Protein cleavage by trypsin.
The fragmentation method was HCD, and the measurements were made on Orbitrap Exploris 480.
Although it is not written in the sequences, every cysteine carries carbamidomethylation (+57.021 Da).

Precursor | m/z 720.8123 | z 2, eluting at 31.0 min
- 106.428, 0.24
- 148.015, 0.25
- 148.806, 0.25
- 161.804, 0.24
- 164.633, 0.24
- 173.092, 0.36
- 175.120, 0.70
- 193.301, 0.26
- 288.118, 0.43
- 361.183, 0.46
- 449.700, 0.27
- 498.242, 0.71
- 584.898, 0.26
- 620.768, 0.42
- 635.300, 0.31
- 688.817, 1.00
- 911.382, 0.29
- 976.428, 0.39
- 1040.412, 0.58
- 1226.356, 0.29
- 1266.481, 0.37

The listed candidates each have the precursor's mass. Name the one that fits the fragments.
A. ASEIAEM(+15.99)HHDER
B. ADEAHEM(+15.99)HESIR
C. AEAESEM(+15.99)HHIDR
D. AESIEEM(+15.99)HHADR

D fits best.

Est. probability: 99%
Peak identities: 688.817 [p-CH4SO^2] | 498.242 [y4] | 175.120 [y1] | 1040.412 [y8] | 361.183 [y3] | 288.118 [b3] | 620.768 [y10^2] | 976.428 [y8-CH4SO] | 1266.481 [b11] | 173.092 [a2] | 635.300 [y5] | 911.382 [y7]